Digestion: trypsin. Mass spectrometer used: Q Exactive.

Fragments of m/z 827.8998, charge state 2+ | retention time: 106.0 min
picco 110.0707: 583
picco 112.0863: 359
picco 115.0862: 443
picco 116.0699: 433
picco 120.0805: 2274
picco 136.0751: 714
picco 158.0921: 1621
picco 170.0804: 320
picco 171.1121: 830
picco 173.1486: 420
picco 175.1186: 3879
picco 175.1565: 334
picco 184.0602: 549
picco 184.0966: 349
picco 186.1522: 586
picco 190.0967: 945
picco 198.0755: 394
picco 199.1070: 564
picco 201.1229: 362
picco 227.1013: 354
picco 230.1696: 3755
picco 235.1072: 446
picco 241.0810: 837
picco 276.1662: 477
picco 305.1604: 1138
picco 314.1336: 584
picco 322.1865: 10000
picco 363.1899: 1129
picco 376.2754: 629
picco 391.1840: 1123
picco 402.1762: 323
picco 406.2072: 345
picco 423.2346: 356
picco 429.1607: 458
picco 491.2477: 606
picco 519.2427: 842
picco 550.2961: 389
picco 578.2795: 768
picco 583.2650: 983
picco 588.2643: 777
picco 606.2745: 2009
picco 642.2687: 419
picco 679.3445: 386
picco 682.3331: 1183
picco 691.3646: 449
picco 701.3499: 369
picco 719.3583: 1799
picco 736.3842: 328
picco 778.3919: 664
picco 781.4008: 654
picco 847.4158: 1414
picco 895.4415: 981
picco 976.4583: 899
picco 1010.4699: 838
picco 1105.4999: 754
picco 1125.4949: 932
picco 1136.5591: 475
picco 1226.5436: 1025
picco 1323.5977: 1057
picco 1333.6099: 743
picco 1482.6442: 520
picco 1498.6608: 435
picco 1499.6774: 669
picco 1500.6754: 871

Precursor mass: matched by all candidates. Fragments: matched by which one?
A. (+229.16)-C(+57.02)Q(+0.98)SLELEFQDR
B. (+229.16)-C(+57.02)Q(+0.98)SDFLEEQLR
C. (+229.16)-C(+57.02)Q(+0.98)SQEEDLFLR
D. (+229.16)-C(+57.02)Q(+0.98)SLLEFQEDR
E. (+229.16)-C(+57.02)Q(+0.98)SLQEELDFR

Pick E, (+229.16)-C(+57.02)Q(+0.98)SLQEELDFR.

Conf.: 99%
Labelled peaks:
- 322.1865: y2
- 175.1186: y1
- 230.1696: whole tag
- 120.0805: immonium F
- 606.2745: b3
- 719.3583: b4
- 158.0921: y1-NH3
- 847.4158: b5
- 305.1604: y2-NH3
- 976.4583: b6
- 519.2427: b2
- 588.2643: b3-H2O
- 578.2795: a3
- 1105.4999: b7
- 1333.6099: b9
- 491.2477: a2
- 1136.5591: y9
- 691.3646: a4
- 550.2961: y4
- 679.3445: y5
- 701.3499: b4-H2O
- 201.1229: internal SL
- 112.0863: immonium R-NH3